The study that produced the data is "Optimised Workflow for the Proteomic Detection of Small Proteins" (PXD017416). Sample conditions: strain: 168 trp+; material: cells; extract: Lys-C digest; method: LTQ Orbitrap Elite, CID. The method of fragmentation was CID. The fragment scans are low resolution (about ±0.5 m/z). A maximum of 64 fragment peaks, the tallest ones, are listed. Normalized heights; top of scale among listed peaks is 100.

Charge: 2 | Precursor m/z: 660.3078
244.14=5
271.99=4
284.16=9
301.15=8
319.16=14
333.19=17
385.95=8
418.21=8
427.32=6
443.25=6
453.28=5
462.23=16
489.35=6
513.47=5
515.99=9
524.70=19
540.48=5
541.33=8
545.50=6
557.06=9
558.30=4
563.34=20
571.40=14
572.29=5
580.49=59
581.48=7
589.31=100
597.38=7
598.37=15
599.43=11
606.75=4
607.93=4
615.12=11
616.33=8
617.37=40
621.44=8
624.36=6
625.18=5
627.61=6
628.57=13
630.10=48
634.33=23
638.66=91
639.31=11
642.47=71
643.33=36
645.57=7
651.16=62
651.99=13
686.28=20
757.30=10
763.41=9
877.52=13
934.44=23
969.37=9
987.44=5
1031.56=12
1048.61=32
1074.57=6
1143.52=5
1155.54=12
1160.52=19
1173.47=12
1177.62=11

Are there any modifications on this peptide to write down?
Yes, the peptide carries carbamylation on the N-terminus.

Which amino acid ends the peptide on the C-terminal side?
Lysine (K)

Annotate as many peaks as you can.
244.14: a2
271.99: b2
333.19: y3
443.25: b4
462.23: y4
524.70: y10++
563.34: y5
580.49: y11-H2O++
589.31: y11++
634.33: y6
651.16: precursor-H2O++
686.28: b6
757.30: b7
763.41: y7
877.52: y8
934.44: y9
969.37: b9-H2O
987.44: b9
1048.61: y10
1074.57: b10
1155.54: b11-H2O
1160.52: y11-NH3
1173.47: b11
1177.62: y11

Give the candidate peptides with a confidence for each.
[+43.0058]-VENGNEATESVK
Assignment confidence: probable, 85%